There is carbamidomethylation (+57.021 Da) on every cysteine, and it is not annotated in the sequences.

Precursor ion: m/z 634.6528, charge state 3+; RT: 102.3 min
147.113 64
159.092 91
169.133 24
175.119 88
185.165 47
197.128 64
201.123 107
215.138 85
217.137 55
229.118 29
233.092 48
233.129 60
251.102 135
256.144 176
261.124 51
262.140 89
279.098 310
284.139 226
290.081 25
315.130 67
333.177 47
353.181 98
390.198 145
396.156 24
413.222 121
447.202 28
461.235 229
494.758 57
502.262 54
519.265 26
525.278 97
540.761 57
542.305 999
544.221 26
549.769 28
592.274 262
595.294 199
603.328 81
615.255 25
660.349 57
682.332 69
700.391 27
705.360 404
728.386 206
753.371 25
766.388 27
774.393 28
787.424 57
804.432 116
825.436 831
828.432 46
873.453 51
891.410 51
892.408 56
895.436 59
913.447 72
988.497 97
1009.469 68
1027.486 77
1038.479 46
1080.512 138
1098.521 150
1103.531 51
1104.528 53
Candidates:
#1 ELQLHYENAVLMAGADK - confident, 99%
Modifications: none
Molecular formula: C83H132N22O27S
Intensity explained: 32%
Source protein: Xaa-Pro aminopeptidase (B9G79_11905, A0A1Z3N9S9)
Protein positions: 181-197
Taxon: Bdellovibrio bacteriovorus
Observed mass: 1900.937 Da
Order taken from the database: E1-Q3, L4-E7
Interpreted peaks: {"147.113": "y1", "262.140": "y2", "333.177": "y3", "390.198": "y4", "461.235": "y5", "592.274": "y6", "705.360": "y7", "353.181": "y7²⁺", "804.432": "y8", "766.388": "y14²⁺", "913.447": "b7", "1027.486": "b8", "1098.521": "b9", "549.769": "b9²⁺", "603.328": "b5-H2O", "895.436": "b7-H2O", "1009.469": "b8-H2O", "1080.512": "b9-H2O", "540.761": "b9-H2O²⁺", "215.138": "a2", "315.130": "int ENA"}

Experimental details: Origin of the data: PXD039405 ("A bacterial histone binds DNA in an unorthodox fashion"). The protein sample was treated with trypsin for digestion. Fragmentation = HCD.